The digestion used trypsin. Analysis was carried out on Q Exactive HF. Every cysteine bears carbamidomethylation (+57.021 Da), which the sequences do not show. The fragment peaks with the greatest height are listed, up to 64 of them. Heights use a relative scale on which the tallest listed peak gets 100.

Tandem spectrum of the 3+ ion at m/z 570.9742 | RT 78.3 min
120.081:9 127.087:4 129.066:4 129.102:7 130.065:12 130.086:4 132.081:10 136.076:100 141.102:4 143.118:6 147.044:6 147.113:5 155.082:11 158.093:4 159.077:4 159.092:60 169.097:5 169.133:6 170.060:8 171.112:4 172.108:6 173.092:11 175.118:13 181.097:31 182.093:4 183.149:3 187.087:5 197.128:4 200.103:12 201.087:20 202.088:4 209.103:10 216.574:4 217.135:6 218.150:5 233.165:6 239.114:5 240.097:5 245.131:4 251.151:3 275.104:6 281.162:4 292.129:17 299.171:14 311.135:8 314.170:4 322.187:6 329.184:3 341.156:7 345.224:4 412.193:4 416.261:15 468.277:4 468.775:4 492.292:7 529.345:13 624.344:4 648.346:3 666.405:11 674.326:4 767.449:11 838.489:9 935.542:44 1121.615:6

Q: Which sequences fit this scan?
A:
  YQQAVWPATHLAGIR | 99%

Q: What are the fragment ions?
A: 129.07: internal AG, 136.08: imm. Y, 141.10: internal PA-CO, 143.12: internal AV-CO, 155.08: internal AT-H2O, 158.09: y1-NH3, 159.09: imm. W, 169.10: internal PA, 171.11: internal AV, 172.11: internal QA-CO, 173.09: internal AT, 175.12: y1, 200.10: internal QA, 239.11: internal TH, 251.15: internal HL, 275.10: b2-NH3, 292.13: b2, 299.17: internal QAV, 322.19: internal HLA, 345.22: y3, 416.26: y4, 468.28: y9(2+), 468.78: y9(2+) isotope, 529.35: y5, 666.41: y6, 767.45: y7, 838.49: y8, 935.54: y9, 1121.62: y10

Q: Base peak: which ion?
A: Peak m/z 136.076 -> imm. Y: the immonium ion of tyrosine.

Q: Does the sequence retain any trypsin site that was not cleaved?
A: Zero.

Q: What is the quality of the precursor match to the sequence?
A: From the calculated m/z, 570.9740, an error of +0.3 ppm follows.